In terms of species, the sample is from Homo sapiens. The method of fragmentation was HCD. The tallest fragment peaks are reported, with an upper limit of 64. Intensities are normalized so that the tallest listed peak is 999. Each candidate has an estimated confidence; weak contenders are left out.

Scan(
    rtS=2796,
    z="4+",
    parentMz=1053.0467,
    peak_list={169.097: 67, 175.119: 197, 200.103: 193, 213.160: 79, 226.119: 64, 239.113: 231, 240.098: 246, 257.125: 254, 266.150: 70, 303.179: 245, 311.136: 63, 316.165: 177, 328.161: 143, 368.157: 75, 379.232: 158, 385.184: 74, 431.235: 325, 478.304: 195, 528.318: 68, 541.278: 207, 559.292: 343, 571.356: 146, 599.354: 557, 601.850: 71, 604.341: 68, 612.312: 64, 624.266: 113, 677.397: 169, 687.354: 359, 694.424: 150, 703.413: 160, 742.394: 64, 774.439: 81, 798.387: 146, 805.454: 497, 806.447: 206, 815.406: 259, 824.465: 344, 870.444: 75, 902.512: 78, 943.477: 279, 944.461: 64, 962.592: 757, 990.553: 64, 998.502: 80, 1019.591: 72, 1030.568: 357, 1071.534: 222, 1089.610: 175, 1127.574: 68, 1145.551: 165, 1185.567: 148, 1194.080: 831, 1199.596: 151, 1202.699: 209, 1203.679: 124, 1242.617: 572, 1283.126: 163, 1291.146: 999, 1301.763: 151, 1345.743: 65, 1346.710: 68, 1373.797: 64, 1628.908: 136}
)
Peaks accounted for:
mz,ion
175.119,y1
303.179,y2
431.235,y3
559.292,y4
687.354,y5
815.406,y6
943.477,y7
1071.534,y8
1199.596,y9
1145.551,y18++
1194.080,y19++
1242.617,y20++
1291.146,y21++
213.160,b2
599.354,b6
824.465,b8
1089.610,b11
1202.699,b12
1301.763,b13
1628.908,b16
798.387,y6-NH3
1185.567,y19-NH3++
806.447,b8-H2O
571.356,a6
169.097,internal AP
200.103,internal AQ
226.119,internal PQ
257.125,internal QQ
266.150,internal PPA
316.165,internal PAF
328.161,internal AQQ
379.232,internal PPAL
385.184,internal QQQ
478.304,internal PPALV
541.278,internal PAFPQ
Sequence: LVAPAFPQPPALVAQQPPPPPQQQQQQQQQQQQQQQR
P(correct): 99%
Chemical formula: C184H290N58O56
Theoretical neutral mass: 4208.1628 Da
Mass error: -1.2 ppm
Explained intensity: 68%
Cleavages seen: 19 of 36
Protein's organism: Homo sapiens
Measured neutral mass: 4208.158 Da
Stretches of unproven order: L1-V2, A3-F6, P7-Q8, P9-A11, A14-Q16, P20-Q28